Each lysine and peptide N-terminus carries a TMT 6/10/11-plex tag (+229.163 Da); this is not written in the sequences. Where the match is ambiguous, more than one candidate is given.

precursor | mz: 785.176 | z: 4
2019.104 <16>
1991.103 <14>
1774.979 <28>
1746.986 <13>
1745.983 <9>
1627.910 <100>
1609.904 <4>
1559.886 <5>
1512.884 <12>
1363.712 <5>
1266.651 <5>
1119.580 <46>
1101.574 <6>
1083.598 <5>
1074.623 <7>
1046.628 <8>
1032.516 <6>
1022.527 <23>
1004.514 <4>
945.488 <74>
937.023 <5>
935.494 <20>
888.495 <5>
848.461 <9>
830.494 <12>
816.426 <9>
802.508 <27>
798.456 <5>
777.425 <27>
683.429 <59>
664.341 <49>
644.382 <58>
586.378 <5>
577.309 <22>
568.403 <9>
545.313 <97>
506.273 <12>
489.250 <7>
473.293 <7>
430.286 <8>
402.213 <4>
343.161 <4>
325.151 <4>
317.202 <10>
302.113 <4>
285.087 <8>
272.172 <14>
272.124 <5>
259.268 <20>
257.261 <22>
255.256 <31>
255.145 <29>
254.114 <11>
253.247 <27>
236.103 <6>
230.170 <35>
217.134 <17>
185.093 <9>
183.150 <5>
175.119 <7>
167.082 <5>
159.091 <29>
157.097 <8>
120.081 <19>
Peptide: SLDVWDPLKDFPFPSSALSASFPR, near certain, 99%
Elemental formula: C142[13C]8H223N31[15N]2O40; Calculated mass: 3136.6639 Da; Intensity explained: 80%; Bond coverage: 19 of 23; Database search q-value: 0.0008; Observed mass: 3136.675 Da; Termini: one end was not made by the enzyme; Order not shown by the fragments: W5-D6, P7-K9, S21-F22
Ion assignments: immonium F at 120.081, PS-CO internal at 157.097, immonium W at 159.091, PS-H2O internal at 167.082, y1+ at 175.119, PS internal at 185.093, intact tag at 230.170, PSS-H2O internal at 254.114, y2-NH3+ at 255.145, PSS internal at 272.124, y2+ at 272.172, WD internal at 302.113, b1+ at 317.202, PSSA internal at 343.161, y3-NH3+ at 402.213, b2+ at 430.286, KD internal at 473.293, y4-NH3+ at 489.250, y4+ at 506.273, b3+ at 545.313, PLK internal at 568.403, y5+ at 577.309, LKD internal at 586.378, b4+ at 644.382, y6+ at 664.341, DPLK internal at 683.429, y7+ at 777.425, PLKDF internal at 830.494, y8+ at 848.461, y9+ at 935.494, b6+ at 945.488, y10-H2O+ at 1004.514, y10+ at 1022.527, y11-H2O+ at 1101.574, y11+ at 1119.580, y12+ at 1266.651, y13+ at 1363.712, b9+ at 1512.884, b10-H2O+ at 1609.904, b10+ at 1627.910, a11+ at 1746.986, b11+ at 1774.979, a13+ at 1991.103, b13+ at 2019.104

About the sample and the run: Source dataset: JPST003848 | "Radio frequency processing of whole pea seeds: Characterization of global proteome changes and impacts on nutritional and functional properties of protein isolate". The sample originates from Lathyrus oleraceus subsp. oleraceus. Sample details: material: seed protein isolate. Enzymatic digestion was performed using trypsin. The data come from Q Exactive.